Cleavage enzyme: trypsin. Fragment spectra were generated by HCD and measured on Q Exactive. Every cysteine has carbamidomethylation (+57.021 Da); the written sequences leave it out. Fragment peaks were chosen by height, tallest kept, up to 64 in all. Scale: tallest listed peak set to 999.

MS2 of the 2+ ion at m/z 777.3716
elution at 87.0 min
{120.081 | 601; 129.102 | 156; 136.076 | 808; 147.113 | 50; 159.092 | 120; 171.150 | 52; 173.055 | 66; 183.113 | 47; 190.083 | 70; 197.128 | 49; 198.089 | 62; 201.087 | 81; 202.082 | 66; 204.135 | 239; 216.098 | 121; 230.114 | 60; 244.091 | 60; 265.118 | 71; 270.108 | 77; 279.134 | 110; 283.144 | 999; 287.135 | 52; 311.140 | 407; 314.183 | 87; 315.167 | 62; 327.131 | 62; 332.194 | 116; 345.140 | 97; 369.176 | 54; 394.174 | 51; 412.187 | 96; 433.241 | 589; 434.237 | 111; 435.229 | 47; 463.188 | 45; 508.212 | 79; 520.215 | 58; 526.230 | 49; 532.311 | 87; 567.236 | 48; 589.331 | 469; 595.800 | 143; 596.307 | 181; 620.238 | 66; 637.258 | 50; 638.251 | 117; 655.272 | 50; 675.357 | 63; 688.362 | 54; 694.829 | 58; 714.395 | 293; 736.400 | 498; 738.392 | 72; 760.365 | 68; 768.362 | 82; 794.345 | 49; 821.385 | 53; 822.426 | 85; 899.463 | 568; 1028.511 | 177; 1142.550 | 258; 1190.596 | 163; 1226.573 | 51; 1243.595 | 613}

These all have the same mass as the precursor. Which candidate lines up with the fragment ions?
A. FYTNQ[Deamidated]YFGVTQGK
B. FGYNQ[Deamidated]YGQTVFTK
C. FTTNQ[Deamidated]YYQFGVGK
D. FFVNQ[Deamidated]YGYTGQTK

A
How many b and y ions match? 15 for A, 1 for B, 2 for C and 2 for D.

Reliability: 0.99
Ions assigned:
| m/z | ion |
|---|---|
| 120.08 | F immonium |
| 129.10 | y1-H2O |
| 136.08 | Y immonium |
| 147.11 | y1 |
| 198.09 | internal TN-H2O |
| 204.14 | y2 |
| 216.10 | internal TN |
| 230.11 | internal TQ |
| 244.09 | internal NQ[Deamidated] |
| 265.12 | internal YT |
| 283.14 | a2 |
| 287.14 | internal TQG |
| 311.14 | b2 |
| 314.18 | y3-H2O |
| 315.17 | y3-NH3 |
| 327.13 | internal TNQ[Deamidated]-H2O |
| 332.19 | y3 |
| 345.14 | internal TNQ[Deamidated] |
| 394.17 | b3-H2O |
| 412.19 | b3 |
| 433.24 | y4 |
| 526.23 | b4 |
| 532.31 | y5 |
| 589.33 | y6 |
| 637.26 | b5-H2O |
| 638.25 | b5-NH3 |
| 655.27 | b5 |
| 694.83 | y12-H2O^2 |
| 736.40 | y7 |
| 768.36 | p-H2O^2 |
| 899.46 | y8 |
| 1028.51 | y9 |
| 1142.55 | y10 |
| 1226.57 | y11-NH3 |
| 1243.60 | y11 |